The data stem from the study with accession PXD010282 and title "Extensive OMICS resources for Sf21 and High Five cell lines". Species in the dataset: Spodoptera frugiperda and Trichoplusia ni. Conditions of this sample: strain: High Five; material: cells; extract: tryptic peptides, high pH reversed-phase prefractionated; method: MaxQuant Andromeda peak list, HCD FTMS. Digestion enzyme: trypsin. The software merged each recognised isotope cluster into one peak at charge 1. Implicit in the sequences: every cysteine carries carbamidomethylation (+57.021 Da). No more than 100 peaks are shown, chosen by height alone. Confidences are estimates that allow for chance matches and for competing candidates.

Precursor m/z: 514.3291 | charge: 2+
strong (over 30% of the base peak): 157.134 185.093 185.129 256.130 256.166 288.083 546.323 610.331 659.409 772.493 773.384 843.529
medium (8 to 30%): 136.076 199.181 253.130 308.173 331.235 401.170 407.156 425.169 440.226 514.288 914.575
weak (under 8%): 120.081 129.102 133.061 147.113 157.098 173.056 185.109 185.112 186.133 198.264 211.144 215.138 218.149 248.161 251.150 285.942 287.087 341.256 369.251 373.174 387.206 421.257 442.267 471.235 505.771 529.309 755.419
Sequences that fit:
1) LAAIISQLAK | 0.99
Modified residues: none | Calculated monoisotopic mass: 1026.6437 Da | Precursor error: -0.1 ppm | Bonds covered: 8 of 9 | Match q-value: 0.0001 | Observed mass: 1026.644 Da | Residues the ladder does not order: S6-Q7
Peak identities: y1+ = 147.113, y2+ = 218.149, y3+ = 331.235, y5+ = 546.323, y6+ = 659.409, y7+ = 772.493, y8+ = 843.529, y9+ = 914.575, b2+ = 185.129, b3+ = 256.166, b4+ = 369.251, y1-H2O+ = 129.102, y4-NH3+ = 442.267, a2+ = 157.134, a4+ = 341.256, b2+ M+1 = 186.133